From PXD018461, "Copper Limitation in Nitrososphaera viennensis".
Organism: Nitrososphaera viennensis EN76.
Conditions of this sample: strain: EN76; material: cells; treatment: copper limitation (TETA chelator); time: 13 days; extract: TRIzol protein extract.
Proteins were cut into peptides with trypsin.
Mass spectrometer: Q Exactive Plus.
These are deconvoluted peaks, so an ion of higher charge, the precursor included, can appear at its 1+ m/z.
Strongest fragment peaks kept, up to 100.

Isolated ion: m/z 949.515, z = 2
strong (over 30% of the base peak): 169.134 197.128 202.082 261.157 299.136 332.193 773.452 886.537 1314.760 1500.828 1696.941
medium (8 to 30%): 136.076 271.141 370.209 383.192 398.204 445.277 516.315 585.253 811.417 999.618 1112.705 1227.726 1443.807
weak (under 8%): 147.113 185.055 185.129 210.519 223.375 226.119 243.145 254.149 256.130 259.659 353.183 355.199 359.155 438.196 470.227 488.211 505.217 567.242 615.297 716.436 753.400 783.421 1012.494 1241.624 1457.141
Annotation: 147.11 [y1 +K]; 261.16 [y2 +N]; 332.19 [y3 +A]; 445.28 [y4 +L]; 516.32 [y5 +A]; 716.44 [y7 +SI]; 773.45 [y8 +G]; 886.54 [y9 +I]; 999.62 [y10 +L]; 1112.71 [y11 +L]; 1227.73 [y12 +D]; 1314.76 [y13 +S]; 1443.81 [y14 +E]; 1500.83 [y15 +G]; 1696.94 [y17 +PV]; 202.08 [b2 +SN]; 299.14 [b3 +P]; 398.20 [b4 +V]; 1012.49 [b10]; 243.15 [y2-H2O]; 185.06 [b2-NH3]; 438.20 [b5-NH3]; 567.24 [b6-NH3]; 271.14 [a3]; 370.21 [a4]; 169.13 [internal PV-CO]; 185.13 [internal IA]; 197.13 [internal PV]; 254.15 [internal PVG]; 383.19 [internal PVGE]; 470.23 [internal PVGES]; 585.25 [internal PVGESD]
Peptide call: SNPVGESDLLIGSIALANK
Confidence in the match: confident
Molecular formula: C82H140N22O29
Calculated monoisotopic mass: 1897.0157 Da
Backbone bonds with an ion: 16 of 18
Protein match: Ribonuclease VapC (vapC, A0A060HTJ5)
Location: 87-105
Protein's organism: Nitrososphaera viennensis
Measured neutral mass: 1897.015 Da
Stretches of unproven order: S1-N2, S13-I14